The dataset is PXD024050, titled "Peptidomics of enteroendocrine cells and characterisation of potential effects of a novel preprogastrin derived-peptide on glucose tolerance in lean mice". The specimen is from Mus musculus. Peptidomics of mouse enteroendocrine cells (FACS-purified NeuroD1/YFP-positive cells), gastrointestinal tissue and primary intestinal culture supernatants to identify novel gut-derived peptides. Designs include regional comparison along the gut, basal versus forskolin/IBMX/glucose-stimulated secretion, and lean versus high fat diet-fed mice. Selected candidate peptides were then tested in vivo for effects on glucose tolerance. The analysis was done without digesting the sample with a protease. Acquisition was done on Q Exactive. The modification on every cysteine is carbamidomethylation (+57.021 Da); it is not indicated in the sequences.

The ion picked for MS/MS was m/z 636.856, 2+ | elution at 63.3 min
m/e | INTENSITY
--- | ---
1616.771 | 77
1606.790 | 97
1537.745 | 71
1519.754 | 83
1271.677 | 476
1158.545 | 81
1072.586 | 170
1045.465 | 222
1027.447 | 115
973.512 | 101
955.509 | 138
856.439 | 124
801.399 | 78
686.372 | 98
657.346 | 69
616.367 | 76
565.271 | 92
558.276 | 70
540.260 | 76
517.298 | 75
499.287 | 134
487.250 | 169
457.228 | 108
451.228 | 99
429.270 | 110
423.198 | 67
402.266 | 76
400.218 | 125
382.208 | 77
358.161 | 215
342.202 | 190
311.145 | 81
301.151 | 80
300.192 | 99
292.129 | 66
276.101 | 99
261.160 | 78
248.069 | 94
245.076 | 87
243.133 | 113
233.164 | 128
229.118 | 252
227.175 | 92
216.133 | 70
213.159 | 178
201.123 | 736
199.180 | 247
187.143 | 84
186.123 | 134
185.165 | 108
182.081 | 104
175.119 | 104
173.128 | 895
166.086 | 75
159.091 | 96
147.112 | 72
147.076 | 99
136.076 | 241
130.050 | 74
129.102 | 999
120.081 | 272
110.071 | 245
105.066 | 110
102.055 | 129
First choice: TVVEEVVDGKVV - 99%
Modifications: none
Chemical formula: C56H97N13O20
Theoretical neutral mass: 1271.6973 Da
Matched intensity: 33%
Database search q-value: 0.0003
Protein: Keratin, type I cytoskeletal 20 (Krt20, Q9D312)
Residues: 409-420
Organism: Mus musculus
Order taken from the database: T1-V2, G9-V12
Ion assignments:
m/z 402.27: y4+
m/z 517.30: y5+
m/z 616.37: y6+
m/z 973.51: y9+
m/z 1072.59: y10+
m/z 201.12: b2+
m/z 300.19: b3+
m/z 558.28: b5+
m/z 657.35: b6+
m/z 499.29: y5-H2O+
m/z 955.51: y9-H2O+
m/z 540.26: b5-H2O+
m/z 173.13: a2+
m/z 301.15: internal DGK
m/z 358.16: internal VEE
m/z 400.22: internal VDGK
m/z 457.23: internal VVEE
m/z 102.06: E immonium